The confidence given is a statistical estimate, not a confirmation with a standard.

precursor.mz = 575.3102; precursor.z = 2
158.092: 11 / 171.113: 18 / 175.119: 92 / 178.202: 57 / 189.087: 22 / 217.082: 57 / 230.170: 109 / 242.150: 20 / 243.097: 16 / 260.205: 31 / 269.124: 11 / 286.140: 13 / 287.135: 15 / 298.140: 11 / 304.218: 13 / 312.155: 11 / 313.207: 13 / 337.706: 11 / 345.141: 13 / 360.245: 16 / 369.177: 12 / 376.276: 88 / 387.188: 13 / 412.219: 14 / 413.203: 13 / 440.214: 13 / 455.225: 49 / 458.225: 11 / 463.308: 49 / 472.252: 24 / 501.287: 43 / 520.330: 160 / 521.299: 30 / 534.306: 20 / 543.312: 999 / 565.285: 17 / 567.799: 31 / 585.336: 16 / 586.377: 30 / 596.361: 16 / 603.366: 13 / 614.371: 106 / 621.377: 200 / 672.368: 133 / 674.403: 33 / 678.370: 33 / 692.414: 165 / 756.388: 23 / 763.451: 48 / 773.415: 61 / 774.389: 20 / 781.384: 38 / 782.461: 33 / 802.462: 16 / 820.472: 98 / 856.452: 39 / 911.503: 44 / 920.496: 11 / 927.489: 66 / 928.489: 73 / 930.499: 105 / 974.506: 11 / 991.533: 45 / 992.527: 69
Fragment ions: y1-17 = 158.092, y1 = 175.119, tag ion = 230.170, y2-17 = 287.135, y4-17 = 455.225, y4 = 472.252, b3-64 = 501.287, parent-64^2+ = 543.312, b3 = 565.285, y5 = 585.336, b4-64 = 614.371, y6 = 672.368, b4 = 678.370, y7-17 = 756.388, y7 = 773.415, b6-64 = 782.461, b7-64 = 911.503
Best match: (tmt)-M(ox)TSLPAER
Confidence: 0.90
Not ruled out: none found
PTMs: a TMT 6/10/11-plex tag on the N-terminus and oxidation on M1 | Precursor error: -0.3 ppm | Backbone bonds with an ion: 5 of 7 | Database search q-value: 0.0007 | Stretches of unproven order: P5-E7

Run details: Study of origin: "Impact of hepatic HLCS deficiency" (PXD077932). The biological source of the sample is Mus musculus. Experimental condition: run type: fraction series; material: liver; genotype: Hlcs floxed; time: 24 h fasted; tmt mix: eGFP-injected control and iCre-injected Hlcs liver knockout; fraction: 9. For digestion, trypsin was used. Spectra were recorded on Orbitrap Fusion Lumos using HCD fragmentation.